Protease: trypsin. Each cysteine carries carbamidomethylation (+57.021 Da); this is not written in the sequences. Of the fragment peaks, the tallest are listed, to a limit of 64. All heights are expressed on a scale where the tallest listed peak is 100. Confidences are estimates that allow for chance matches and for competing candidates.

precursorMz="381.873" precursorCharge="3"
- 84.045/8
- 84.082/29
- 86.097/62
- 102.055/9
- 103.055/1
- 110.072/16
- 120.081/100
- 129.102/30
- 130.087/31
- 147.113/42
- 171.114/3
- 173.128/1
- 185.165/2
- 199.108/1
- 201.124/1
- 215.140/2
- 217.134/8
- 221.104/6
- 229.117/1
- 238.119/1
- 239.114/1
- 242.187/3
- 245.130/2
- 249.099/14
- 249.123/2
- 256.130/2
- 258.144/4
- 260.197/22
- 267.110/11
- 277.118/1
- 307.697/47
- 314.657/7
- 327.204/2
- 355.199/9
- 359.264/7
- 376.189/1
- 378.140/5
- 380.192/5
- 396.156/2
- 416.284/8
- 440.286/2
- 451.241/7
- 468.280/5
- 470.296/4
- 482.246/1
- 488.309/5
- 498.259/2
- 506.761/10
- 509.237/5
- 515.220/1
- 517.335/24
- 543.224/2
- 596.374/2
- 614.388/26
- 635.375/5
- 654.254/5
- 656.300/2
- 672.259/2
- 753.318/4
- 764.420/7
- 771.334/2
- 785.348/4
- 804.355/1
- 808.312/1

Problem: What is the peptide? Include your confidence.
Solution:
1. LEHEFEVIK - 0.99

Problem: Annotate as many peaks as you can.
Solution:
| m/z | ion |
|---|---|
| 84.045 | immonium E-H2O |
| 84.082 | immonium K-NH3 |
| 86.097 | immonium L/I |
| 102.055 | immonium E |
| 110.072 | immonium H |
| 120.081 | immonium F |
| 129.102 | y1-H2O |
| 130.087 | y1-NH3 |
| 147.113 | y1 |
| 201.124 | internal EV-CO |
| 215.140 | a2 |
| 229.117 | internal EV |
| 239.114 | internal EH-CO |
| 242.187 | y2-H2O |
| 249.099 | internal EH-H2O |
| 249.123 | internal EF-CO |
| 260.197 | y2 |
| 267.110 | internal EH |
| 277.118 | internal EF |
| 359.264 | y3 |
| 376.189 | internal FEV |
| 380.192 | b3 |
| 451.241 | y7^2 |
| 470.296 | y4-H2O |
| 488.309 | y4 |
| 506.761 | y8-H2O^2 |
| 509.237 | b4 |
| 635.375 | y5 |
| 656.300 | b5 |
| 764.420 | y6 |
| 785.348 | b6 |

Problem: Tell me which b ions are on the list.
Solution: b3, b4, b5 and b6.

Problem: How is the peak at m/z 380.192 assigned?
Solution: The ion b3 gives the peak at m/z 380.192; it corresponds to the first 3 residues (LEH), charge 1+.

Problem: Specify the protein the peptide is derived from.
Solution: Valine--tRNA ligase (valS, P56000, Helicobacter pylori), residues 723 to 731.